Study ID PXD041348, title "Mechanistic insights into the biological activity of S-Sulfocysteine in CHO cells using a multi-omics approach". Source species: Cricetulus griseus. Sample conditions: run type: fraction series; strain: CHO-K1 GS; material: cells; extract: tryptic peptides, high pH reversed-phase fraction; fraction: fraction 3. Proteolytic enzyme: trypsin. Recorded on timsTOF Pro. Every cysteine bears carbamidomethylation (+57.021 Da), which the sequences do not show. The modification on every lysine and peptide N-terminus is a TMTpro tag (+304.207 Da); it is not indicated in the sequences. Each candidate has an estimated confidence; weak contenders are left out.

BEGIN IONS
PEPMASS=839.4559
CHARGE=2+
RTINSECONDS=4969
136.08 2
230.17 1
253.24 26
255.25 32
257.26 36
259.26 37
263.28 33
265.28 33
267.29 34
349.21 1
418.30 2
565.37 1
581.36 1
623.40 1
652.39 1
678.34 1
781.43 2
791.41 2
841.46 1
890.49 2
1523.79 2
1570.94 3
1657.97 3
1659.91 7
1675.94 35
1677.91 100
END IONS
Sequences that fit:
- LYCGVESNK (90%)
Mods: only the fixed ones | Elemental formula: C61[13C]14H122N14[15N]4O22S | Intensity explained: 27% | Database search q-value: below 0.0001 | Observed mass: 1676.897 Da | Residues the ladder does not order: C3-V5, N8-K9
Annotated peaks:
mz,ion
136.08,Y immonium
418.30,b1
565.37,y2
581.36,b2
652.39,y3
781.43,y4
1677.91,p